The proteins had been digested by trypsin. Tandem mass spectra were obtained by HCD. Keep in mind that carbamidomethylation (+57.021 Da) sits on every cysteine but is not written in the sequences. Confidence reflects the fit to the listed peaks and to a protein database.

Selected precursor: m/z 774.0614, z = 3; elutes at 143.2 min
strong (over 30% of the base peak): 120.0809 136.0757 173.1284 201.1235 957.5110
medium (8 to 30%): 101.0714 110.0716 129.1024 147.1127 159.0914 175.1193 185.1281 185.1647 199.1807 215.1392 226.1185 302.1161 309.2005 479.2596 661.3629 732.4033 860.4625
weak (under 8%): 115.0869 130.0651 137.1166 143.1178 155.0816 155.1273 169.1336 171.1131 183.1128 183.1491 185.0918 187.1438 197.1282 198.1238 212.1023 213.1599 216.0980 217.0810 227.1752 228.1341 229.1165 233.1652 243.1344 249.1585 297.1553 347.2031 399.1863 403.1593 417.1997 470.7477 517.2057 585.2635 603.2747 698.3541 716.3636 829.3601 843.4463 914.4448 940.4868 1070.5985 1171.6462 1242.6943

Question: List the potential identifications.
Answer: TVSEWISQM(ox)ATLPQASNLATR
How sure: near certain

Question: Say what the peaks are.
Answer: {"immonium Q": 101.0714, "immonium W": 159.0914, "a(2)": 173.1284, "y(1)": 175.1193, "b(2)-18": 183.1128, "int LA": 185.1281, "int TL-28": 187.1438, "int TL-18": 197.1282, "int PQ-28": 198.1238, "b(2)": 201.1235, "int TL": 215.1392, "int SQ": 216.0980, "int SE": 217.0810, "int PQ": 226.1185, "int NL": 228.1341, "int PQA": 297.1553, "y(3)": 347.2031, "b(4)-18": 399.1863, "int SEW": 403.1593, "b(4)": 417.1997, "y(9)-17^2": 470.7477, "y(9)^2": 479.2596, "b(5)-18": 585.2635, "b(5)": 603.2747, "y(6)": 661.3629, "b(6)-18": 698.3541, "b(6)": 716.3636, "y(7)": 732.4033, "y(8)": 860.4625, "y(9)-17": 940.4868, "y(9)": 957.5110, "y(10)": 1070.5985, "y(11)": 1171.6462, "y(12)": 1242.6943}

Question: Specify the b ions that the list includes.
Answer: b2, b4, b5 and b6.